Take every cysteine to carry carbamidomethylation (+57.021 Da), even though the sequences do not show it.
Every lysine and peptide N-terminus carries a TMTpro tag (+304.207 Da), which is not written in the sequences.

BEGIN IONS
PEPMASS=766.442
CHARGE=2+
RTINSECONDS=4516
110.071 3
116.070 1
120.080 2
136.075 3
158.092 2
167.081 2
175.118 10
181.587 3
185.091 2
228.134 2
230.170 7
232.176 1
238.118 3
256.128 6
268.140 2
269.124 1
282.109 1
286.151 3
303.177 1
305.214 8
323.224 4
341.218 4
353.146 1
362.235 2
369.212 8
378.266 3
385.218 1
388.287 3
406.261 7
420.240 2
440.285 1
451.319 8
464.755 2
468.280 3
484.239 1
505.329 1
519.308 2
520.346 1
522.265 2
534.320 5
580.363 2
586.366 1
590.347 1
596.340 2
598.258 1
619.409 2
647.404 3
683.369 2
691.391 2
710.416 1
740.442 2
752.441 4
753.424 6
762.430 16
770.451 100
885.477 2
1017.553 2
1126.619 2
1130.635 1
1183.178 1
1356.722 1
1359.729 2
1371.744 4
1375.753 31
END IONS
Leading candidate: TQIDPSALVQR
Estimated probability: 99%
Molecular formula: C60[13C]7H115N17[15N]2O21
Matched intensity: 67%
Cleavages seen: 9 of 10
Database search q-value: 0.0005
Protein: Ribosome biogenesis protein SLX9 homolog (Slx9, P58468)
Position in protein: 59-69
Taxon: Mus musculus
Observed mass: 1530.869 Da
Ion assignments: {"175.118": "y1", "303.177": "y2", "586.366": "y5", "770.451": "y7", "885.477": "y8", "1126.619": "y10", "406.261": "b1", "534.320": "b2", "647.404": "b3", "762.430": "b4", "1017.553": "b7", "1130.635": "b8", "158.092": "y1-NH3", "286.151": "y2-NH3", "385.218": "y3-NH3", "752.441": "y7-H2O", "753.424": "y7-NH3", "378.266": "a1", "619.409": "a3", "167.081": "internal PS-H2O", "185.091": "internal PS", "228.134": "internal VQ", "238.118": "internal PSA-H2O", "256.128": "internal PSA", "341.218": "internal LVQ", "369.212": "internal PSAL", "468.280": "internal PSALV", "596.340": "internal PSALVQ", "305.214": "intact tag"}

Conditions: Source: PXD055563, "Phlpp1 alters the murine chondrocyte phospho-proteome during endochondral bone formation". The sample material stems from Mus musculus. Proteolysis: trypsin. Acquisition instrument: Orbitrap Fusion Lumos.